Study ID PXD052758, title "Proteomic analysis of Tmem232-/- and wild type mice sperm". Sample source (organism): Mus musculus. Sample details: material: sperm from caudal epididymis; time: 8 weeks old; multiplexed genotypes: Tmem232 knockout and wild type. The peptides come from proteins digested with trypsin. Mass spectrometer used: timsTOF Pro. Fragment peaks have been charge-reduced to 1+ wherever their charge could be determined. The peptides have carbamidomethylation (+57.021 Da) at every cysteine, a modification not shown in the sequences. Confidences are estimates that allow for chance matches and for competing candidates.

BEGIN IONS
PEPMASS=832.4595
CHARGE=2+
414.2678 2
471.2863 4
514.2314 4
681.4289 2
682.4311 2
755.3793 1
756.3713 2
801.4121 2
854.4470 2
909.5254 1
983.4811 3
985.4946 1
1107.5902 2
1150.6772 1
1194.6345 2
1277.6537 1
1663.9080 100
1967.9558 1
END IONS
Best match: M[+15.9949]GLVD[-18.0106]QLVEPLGPGIK
How sure: 35%
Alternatives: another sequence or form (prob. 65%)
Observed mass: 1662.904 Da
Peak identities: 414.27 = y4, 471.29 = y5, 681.43 = y7, 909.53 = y9, 1150.68 = y11, 514.23 = b5, 755.38 = b7, 854.45 = b8, 983.48 = b9, 1663.91 = p